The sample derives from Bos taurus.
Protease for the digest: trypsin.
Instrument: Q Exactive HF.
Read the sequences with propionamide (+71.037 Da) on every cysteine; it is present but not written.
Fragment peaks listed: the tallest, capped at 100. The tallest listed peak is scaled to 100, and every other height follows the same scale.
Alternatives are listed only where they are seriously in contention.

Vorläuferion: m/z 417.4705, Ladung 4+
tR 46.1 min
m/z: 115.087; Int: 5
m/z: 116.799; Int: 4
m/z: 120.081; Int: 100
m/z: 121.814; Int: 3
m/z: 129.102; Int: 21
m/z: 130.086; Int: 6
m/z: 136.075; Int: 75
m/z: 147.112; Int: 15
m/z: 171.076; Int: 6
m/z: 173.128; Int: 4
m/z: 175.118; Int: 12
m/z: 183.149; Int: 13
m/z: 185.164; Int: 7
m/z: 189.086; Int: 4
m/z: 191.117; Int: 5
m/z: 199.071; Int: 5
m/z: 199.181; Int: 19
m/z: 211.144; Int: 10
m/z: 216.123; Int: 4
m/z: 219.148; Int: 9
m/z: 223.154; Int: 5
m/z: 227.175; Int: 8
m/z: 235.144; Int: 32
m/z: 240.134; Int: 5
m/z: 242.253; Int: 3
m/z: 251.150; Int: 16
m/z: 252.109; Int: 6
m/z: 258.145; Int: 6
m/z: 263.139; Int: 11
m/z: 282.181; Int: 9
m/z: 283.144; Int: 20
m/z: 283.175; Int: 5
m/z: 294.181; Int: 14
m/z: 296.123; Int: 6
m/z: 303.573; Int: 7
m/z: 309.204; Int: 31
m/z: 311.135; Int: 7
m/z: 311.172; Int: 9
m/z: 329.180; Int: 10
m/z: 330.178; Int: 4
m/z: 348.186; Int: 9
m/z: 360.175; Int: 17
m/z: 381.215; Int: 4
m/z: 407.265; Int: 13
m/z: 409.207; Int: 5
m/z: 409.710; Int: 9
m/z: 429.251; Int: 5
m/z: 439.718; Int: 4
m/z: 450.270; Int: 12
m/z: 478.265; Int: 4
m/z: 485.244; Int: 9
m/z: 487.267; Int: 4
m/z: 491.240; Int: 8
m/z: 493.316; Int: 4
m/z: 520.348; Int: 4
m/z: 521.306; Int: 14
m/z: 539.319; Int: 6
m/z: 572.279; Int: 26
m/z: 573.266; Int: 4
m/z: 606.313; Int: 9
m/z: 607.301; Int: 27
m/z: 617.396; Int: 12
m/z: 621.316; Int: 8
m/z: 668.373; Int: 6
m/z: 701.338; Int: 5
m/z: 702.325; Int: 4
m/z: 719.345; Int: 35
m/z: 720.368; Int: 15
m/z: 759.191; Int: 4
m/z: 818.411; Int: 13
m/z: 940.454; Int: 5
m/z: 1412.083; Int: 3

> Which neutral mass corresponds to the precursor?
(m/z − 1.00728) × 4 = 1665.853 Da.

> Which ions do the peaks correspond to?
m/z 147.112: y1
m/z 348.186: y3
m/z 485.244: y4
m/z 572.279: y5
m/z 719.345: y6
m/z 360.175: y6(2+)
m/z 818.411: y7
m/z 409.710: y7(2+)
m/z 491.240: y8(2+)
m/z 258.145: b2
m/z 539.319: b5
m/z 129.102: y1-H2O
m/z 130.086: y1-NH3
m/z 330.178: y3-H2O
m/z 701.338: y6-H2O
m/z 702.325: y6-NH3
m/z 240.134: b2-H2O
m/z 450.270: b4-H2O
m/z 521.306: b5-H2O
m/z 668.373: b6-H2O
m/z 183.149: int. PL-CO
m/z 211.144: int. PL
m/z 235.144: int. YV-CO
m/z 252.109: int. HN
m/z 263.139: int. YV
m/z 282.181: int. PLA
m/z 283.144: int. FY-CO
m/z 311.135: int. FY
m/z 429.251: int. PLAF
m/z 120.081: immonium F
m/z 136.075: immonium Y

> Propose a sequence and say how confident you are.
1. EKPLAFYVFSHNSK (0.99)

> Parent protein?
Aldehyde dehydrogenase family 3 member A2 (ALDH3A2, A0A3Q1LJ52), residues 401 to 414.

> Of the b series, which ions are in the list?
b2 and b5.

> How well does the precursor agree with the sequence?
By calculation the m/z is 417.4701, which means an error of +0.8 ppm.